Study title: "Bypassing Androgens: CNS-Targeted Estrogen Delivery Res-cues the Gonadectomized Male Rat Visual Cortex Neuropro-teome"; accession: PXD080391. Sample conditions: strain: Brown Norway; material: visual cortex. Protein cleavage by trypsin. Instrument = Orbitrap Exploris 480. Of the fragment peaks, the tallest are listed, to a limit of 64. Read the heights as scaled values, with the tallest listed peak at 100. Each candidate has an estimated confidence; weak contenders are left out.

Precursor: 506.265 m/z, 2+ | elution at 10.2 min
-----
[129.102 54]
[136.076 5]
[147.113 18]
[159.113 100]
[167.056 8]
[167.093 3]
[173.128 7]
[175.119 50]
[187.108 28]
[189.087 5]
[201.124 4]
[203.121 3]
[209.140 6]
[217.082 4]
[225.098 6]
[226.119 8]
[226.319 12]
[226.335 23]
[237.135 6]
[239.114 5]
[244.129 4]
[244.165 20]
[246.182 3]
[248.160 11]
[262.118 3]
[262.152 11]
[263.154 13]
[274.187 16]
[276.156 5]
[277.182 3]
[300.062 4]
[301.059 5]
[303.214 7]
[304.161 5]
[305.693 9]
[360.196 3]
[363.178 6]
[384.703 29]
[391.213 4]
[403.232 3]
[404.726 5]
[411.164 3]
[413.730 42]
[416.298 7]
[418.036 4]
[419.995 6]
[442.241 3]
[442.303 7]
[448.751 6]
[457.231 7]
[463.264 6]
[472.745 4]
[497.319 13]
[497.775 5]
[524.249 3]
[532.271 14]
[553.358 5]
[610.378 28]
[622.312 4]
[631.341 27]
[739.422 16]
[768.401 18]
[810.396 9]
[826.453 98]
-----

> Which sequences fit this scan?
DKHVEEVR
Match probability: 0.99

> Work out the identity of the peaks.
m/z 175.12: y1+
m/z 274.19: y2+
m/z 403.23: y3+
m/z 532.27: y4+
m/z 631.34: y5+
m/z 768.40: y6+
m/z 384.70: y6++
m/z 448.75: y7++
m/z 244.13: b2+
m/z 226.12: b2-H2O+
m/z 363.18: b3-H2O+
m/z 457.23: internal VEEV
Another precursor seems to contribute: SVSEGHLKR, 2+, precursor 506.78. Ions: b2+ 187.11, y2+ 303.21, y3+ 416.30, y4+ 553.36, y5+ 610.38, y6+ 739.42, y7+ 826.45